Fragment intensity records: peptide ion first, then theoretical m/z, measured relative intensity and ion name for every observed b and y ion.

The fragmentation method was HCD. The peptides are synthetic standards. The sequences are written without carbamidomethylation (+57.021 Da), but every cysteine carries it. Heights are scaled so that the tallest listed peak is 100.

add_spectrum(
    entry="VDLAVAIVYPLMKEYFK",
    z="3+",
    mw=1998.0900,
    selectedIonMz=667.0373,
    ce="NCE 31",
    mz=[147.113, 215.103, 294.181, 328.187, 399.224, 457.245, 498.292, 528.283, 569.329, 586.287, 609.815, 659.349, 682.413, 714.382, 715.891, 751.410, 800.944, 836.463, 845.423, 893.005, 950.518, 958.507, 1055.559, 1218.623, 1317.691, 1430.775, 1501.812],
    intensity=[8, 34, 6, 34, 29, 4, 5, 42, 5, 6, 31, 13, 4, 8, 18, 33, 16, 10, 15, 7, 6, 8, 100, 53, 32, 5, 6],
    assignment=["y1", "b2", "y2", "b3", "b4", "y3", "b5", "y8++", "b6", "y4", "y9++", "y10++", "b7", "y5", "y11++", "y12++", "y13++", "y14++", "y6", "y15++", "y16++", "y7", "y8", "y9", "y10", "y11", "y12"]
)

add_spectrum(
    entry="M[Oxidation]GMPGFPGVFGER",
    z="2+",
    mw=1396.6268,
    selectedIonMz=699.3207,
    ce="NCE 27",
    mz=[205.064, 336.105, 361.183, 508.251, 531.772, 597.292, 637.247, 761.394, 908.462, 965.484, 1062.537],
    intensity=[22, 54, 2, 3, 16, 3, 7, 30, 2, 4, 100],
    assignment=["b2", "b3", "y3", "y4", "y10++", "y11++", "b6", "y7", "y8", "y9", "y10"]
)

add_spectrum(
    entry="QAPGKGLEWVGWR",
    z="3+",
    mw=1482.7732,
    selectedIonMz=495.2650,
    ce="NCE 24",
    mz=[175.119, 200.103, 259.148, 352.187, 361.198, 418.220, 517.288, 565.809, 594.320, 642.846, 678.365, 703.367, 832.410, 1002.516],
    intensity=[4, 12, 4, 4, 2, 50, 21, 4, 6, 100, 6, 15, 4, 4],
    assignment=["y1", "b2", "y4++", "y5++", "y2", "y3", "y4", "y9++", "y10++", "y11++", "y12++", "y5", "y6", "y8"]
)

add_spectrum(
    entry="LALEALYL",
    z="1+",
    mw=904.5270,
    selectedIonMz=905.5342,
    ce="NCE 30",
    mz=[185.128, 295.165, 298.213, 427.255, 498.292, 611.376, 774.440],
    intensity=[37, 22, 34, 42, 100, 24, 3],
    assignment=["b2", "y2", "b3", "b4", "b5", "b6", "b7"]
)

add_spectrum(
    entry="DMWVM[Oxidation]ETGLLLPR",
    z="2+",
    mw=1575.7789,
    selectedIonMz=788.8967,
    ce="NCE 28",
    mz=[175.119, 247.075, 272.172, 385.256, 433.154, 498.340, 523.289, 532.222, 572.823, 611.424, 665.863, 668.445, 679.258, 769.493, 808.300, 898.536, 909.348, 966.370, 1045.571, 1079.454, 1144.639, 1192.538, 1305.622, 1330.719],
    intensity=[7, 15, 100, 54, 69, 24, 7, 21, 11, 8, 24, 36, 9, 36, 5, 45, 4, 3, 93, 9, 46, 7, 3, 6],
    assignment=["y1", "b2", "y2", "y3", "b3", "y4", "y9++", "b4", "y10++", "y5", "y11++", "y6", "b5", "y7", "b6", "y8", "b7", "b8", "y9", "b9", "y10", "b10", "b11", "y11"]
)

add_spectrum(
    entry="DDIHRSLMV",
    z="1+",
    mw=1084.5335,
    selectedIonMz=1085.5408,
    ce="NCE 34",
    mz=[481.204, 605.344, 637.305, 724.337, 742.403, 837.421, 855.487, 968.462, 970.514],
    intensity=[14, 9, 18, 5, 8, 5, 100, 9, 42],
    assignment=["b4", "y5", "b5", "b6", "y6", "b7", "y7", "b8", "y8"]
)

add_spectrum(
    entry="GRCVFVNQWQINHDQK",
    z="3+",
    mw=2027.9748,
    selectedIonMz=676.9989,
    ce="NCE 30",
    mz=[147.113, 275.171, 390.198, 417.208, 473.229, 481.237, 527.257, 534.765, 620.297, 641.300, 719.366, 754.384, 833.409, 877.913, 882.443, 941.942, 961.467, 1068.522],
    intensity=[36, 27, 18, 27, 27, 36, 27, 9, 64, 55, 82, 64, 64, 64, 64, 9, 100, 55],
    assignment=["y1", "y2", "y3", "b7++", "b4", "b8++", "y4", "y8++", "b5", "y5", "b6", "y6", "b7", "b14++", "y7", "b15++", "b8", "y8"]
)

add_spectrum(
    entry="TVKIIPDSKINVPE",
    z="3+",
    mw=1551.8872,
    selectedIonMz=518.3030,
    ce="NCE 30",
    mz=[148.060, 201.123, 245.113, 329.218, 344.182, 442.302, 499.761, 548.342, 555.386, 605.364, 654.898, 726.427, 767.466, 854.498, 982.593],
    intensity=[8, 7, 100, 5, 2, 23, 1, 1, 26, 6, 9, 5, 2, 2, 2],
    assignment=["y1", "b2", "y2", "b3", "y3", "b4", "y9++", "b10++", "b5", "b11++", "b12++", "y13++", "b7", "b8", "b9"]
)